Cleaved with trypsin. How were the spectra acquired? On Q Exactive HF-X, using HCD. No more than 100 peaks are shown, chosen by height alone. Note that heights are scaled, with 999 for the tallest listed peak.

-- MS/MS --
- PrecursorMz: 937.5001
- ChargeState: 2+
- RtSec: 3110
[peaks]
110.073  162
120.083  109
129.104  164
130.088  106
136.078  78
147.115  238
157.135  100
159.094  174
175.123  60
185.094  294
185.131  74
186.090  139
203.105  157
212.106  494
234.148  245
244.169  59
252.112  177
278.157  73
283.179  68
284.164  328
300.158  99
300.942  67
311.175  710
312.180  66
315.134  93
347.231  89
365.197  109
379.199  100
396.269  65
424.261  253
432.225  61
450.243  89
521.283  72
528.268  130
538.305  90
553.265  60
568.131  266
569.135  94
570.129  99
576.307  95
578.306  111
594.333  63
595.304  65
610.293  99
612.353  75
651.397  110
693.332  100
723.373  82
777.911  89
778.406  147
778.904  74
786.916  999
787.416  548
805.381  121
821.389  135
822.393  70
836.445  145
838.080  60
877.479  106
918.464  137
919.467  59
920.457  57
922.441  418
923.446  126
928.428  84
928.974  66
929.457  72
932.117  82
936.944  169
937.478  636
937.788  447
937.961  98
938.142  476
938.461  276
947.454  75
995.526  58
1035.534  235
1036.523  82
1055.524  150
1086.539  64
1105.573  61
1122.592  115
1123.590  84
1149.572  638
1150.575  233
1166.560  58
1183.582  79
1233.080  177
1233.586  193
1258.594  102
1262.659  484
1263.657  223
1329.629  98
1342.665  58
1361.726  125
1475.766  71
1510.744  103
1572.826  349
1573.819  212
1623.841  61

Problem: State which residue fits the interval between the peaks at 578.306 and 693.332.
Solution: They sit 115.026 apart, and that matches aspartate (D) (residue mass 115.027).

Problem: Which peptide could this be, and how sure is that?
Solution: TTVPNVINLTQDQATMK
Certainty: 99%

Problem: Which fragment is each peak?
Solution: 147.115 y1+; 278.157 y2+; 450.243 y4+; 578.306 y5+; 693.332 y6+; 821.389 y7+; 922.441 y8+; 1035.534 y9+; 1149.572 y10+; 1262.659 y11+; 1361.726 y12+; 1475.766 y13+; 1572.826 y14+; 786.916 y14++; 836.445 y15++; 203.105 b2+; 129.104 y1-H2O+; 130.088 y1-NH3+; 777.911 y14-H2O++; 778.406 y14-NH3++; 185.094 b2-H2O+; 284.164 b3-H2O+; 594.333 b6-H2O+; 212.106 int. PN; 311.175 int. VPN; 315.134 int. DQA; 424.261 int. PNVI; 538.305 int. PNVIN; 312.180 int. VPN iso1; 778.904 y14-NH3++ iso1; 787.416 y14++ iso1; 822.393 y7+ iso1; 923.446 y8+ iso1; 1150.575 y10+ iso1; 1263.657 y11+ iso1; 1573.819 y14+ iso1
Probable second peptide in the scan: LADFAEARPDGDAWLQHLNDNDISK, 3+, precursor 937.79. Ions: 185.131 b2+; 234.148 y2+; 300.158 b3+; 347.231 y3+; 576.307 y5+; 805.381 y7+; 918.464 y8+; 1055.524 y9+; 1086.539 b10+; 1183.582 y10+; 1329.629 b13+